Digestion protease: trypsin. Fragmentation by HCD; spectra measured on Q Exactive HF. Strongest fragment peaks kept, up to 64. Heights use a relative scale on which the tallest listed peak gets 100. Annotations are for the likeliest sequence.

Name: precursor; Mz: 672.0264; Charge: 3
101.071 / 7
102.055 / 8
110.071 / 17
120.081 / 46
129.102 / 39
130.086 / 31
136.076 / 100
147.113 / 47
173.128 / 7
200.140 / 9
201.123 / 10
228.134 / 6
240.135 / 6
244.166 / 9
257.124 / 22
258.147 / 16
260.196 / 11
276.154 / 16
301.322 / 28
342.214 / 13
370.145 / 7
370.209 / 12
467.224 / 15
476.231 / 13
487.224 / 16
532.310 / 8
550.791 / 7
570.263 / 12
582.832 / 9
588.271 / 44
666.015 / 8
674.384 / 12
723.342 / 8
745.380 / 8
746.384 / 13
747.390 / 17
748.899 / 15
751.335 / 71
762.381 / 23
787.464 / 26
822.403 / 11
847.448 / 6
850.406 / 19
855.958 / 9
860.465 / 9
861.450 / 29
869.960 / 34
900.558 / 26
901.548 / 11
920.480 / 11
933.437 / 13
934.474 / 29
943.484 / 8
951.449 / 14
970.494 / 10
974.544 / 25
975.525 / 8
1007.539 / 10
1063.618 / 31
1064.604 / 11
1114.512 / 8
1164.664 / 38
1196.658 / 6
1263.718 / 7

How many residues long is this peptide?
It contains 17 residues.

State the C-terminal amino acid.
Lysine, written K.

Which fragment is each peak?
147.113 [y1], 276.154 [y2], 674.384 [y5], 787.464 [y6], 900.558 [y7], 1063.618 [y8], 532.310 [y8++], 1164.664 [y9], 582.832 [y9++], 1263.718 [y10], 487.224 [b5], 588.271 [b6], 751.335 [b7], 850.406 [b8], 951.449 [b9], 476.231 [b9++], 1114.512 [b10], 748.899 [b13++], 869.960 [b15++], 934.474 [b16++], 129.102 [y1-H2O], 130.086 [y1-NH3], 258.147 [y2-H2O], 920.480 [y16-H2O++], 570.263 [b6-H2O], 933.437 [b9-H2O], 467.224 [b9-H2O++], 861.450 [b15-NH3++], 723.342 [a7], 666.015 [p-H2O+++], 173.128 [int. VT-CO], 201.123 [int. VT], 102.055 [E immonium], 136.076 [Y immonium]

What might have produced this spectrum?
RGASDTYVTYLIRIEEK [99%]